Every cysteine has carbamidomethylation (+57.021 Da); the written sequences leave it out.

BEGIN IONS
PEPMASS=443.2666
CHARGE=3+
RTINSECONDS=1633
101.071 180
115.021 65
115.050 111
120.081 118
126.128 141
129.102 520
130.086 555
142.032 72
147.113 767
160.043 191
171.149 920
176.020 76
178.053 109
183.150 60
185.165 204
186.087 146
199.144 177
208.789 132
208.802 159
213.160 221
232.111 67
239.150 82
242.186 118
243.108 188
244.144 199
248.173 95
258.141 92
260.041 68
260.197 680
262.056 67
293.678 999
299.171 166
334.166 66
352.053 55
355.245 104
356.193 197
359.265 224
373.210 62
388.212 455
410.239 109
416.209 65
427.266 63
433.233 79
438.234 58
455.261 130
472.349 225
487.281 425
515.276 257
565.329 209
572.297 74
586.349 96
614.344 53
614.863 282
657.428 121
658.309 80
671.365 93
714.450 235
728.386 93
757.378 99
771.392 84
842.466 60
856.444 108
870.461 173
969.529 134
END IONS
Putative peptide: VVRCVGGQLVIK
Assignment confidence: very high, 99%
PTMs: only the fixed ones | Molecular formula: C58H106N18O15S | Monoisotopic mass: 1326.7806 Da | Error: -2.0 ppm | Bond coverage: 11 of 11 | Order taken from the database: none
Marked peaks:
  171.149 a2
  147.113 y1
  260.197 y2
  130.086 y1-NH3
  129.102 y1-H2O
  487.281 y9^2+
  614.863 y11^2+
  515.276 b4
  714.450 y7
  472.349 y4
  359.265 y3
  213.160 LV internal
  565.329 y10^2+
  185.165 LV-CO internal
  356.193 GGQL internal
  243.108 GGQ internal
  101.071 imm(Q)
  199.144 b2
  299.171 GQL internal
  186.087 GQ internal
  969.529 b9
  657.428 y6
  242.186 y2-H2O
  115.050 GG internal
  856.444 b8
  355.245 b3
  586.349 a5
  671.365 b6
  728.386 b7
  258.141 b4^2+
  416.209 VRC internal
  614.344 b5

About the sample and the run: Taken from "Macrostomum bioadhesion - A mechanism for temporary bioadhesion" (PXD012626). The biological material was derived from Macrostomum lignano. Protein digestion was performed with trypsin. Data were collected with HCD fragmentation on Q Exactive.